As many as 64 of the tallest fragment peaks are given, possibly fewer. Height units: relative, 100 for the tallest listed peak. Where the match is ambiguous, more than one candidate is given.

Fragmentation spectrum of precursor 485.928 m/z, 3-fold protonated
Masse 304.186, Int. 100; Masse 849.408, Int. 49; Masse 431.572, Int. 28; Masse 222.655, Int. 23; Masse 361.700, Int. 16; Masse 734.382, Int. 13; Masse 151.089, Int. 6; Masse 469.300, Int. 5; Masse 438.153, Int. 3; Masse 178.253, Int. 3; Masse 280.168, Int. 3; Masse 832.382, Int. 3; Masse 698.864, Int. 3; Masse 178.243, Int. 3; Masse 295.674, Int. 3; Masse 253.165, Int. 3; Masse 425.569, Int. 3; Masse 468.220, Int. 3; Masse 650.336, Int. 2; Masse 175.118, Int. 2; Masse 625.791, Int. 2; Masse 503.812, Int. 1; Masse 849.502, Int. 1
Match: RVYSLDDIRRY
Confidence in the match: 90%
Formula: C64H102N20O19 | Calculated monoisotopic mass: 1454.7630 Da | Matched intensity: 67% | Source protein: DNA replication licensing factor MCM6 (MCM6, Q14566) | Protein positions: 565-575 | Taxon: Homo sapiens | Measured neutral mass: 1454.762 Da | Stretches of unproven order: V2-D6, I8-Y11
What each peak is: {"304.186": "y4 2+", "361.700": "y5 2+", "650.336": "y10 2+", "734.382": "b6", "849.408": "b7", "295.674": "y4-NH3 2+", "832.382": "b7-NH3"}

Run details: The specimen is from Homo sapiens. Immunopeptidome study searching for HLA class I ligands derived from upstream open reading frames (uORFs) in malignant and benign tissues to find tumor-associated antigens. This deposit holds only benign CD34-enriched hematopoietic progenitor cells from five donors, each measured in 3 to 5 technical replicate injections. Experimental condition: material: CD34-enriched hematopoietic progenitor cells from mobilized blood; clinical group: benign (no hematological malignancy); extract: HLA class I peptides (W6/32 immunoaffinity); method: nano-LC-MS/MS, Orbitrap Fusion Lumos, CID, positive. Note that the peptides were measured with no protease digestion. Tandem mass spectra were obtained by CID.